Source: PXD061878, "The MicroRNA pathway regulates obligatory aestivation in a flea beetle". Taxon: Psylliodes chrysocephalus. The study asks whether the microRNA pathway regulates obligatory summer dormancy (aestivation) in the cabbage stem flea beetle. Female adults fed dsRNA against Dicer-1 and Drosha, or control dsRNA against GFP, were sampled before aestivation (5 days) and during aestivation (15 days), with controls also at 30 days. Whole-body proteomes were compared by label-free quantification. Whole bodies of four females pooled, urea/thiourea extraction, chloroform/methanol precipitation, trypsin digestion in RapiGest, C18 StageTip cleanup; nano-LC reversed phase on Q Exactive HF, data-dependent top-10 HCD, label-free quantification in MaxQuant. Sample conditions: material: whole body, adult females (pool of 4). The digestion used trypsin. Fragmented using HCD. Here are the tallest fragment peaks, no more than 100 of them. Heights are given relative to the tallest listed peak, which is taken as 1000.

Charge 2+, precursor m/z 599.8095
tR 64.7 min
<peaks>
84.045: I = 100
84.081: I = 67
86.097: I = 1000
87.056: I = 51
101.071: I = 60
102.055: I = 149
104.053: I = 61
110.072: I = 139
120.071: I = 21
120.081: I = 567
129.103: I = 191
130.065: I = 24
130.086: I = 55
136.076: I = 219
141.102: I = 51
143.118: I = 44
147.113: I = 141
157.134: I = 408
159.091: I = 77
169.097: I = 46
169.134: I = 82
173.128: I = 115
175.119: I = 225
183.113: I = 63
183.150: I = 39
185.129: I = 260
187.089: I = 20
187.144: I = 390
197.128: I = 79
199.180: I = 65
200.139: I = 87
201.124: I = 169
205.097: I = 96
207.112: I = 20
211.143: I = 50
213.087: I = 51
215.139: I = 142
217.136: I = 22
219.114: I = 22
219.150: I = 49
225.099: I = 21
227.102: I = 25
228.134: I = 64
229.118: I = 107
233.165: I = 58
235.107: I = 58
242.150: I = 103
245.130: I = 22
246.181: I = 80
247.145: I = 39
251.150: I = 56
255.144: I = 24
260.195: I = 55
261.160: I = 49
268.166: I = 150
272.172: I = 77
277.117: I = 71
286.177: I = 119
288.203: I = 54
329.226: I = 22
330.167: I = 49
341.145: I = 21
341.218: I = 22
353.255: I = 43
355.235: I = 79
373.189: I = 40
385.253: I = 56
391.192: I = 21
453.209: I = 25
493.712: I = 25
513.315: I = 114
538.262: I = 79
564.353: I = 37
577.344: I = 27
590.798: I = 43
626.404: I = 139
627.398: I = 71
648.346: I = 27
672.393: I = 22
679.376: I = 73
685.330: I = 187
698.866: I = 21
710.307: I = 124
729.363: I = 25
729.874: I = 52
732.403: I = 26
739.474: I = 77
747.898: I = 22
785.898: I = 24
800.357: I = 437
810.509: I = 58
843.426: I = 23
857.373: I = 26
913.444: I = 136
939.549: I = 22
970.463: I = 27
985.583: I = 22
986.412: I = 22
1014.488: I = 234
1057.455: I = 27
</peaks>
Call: ALTIDFFTDR (prob. 99%)
Formula: C55H83N13O17
Cleavages seen: 7 of 9
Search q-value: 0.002
Protein match: EGF-like domain-containing protein (PSYICH_LOCUS15298, A0A9P0GMN0)
Protein positions: 3235-3244
Organism: Psylliodes chrysocephalus
Cleavage: one end was not made by the enzyme
Order not shown by the fragments: A1-L2, T8-D9
What each peak is: y1+ (175.119); y3+ (391.192); y4+ (538.262); y5+ (685.330); y6+ (800.357); y7+ (913.444); y8+ (1014.488); b2+ (185.129); b3+ (286.177); b3-H2O+ (268.166); a2+ (157.134); precursor-H2O++ (590.798); int(LT-CO) (187.144); int(LT-H2O) (197.128); int(ID-CO) (201.124); int(LT) (215.139); int(ID) (229.118); int(TID) (330.167); immonium L/I (86.097); immonium F (120.081)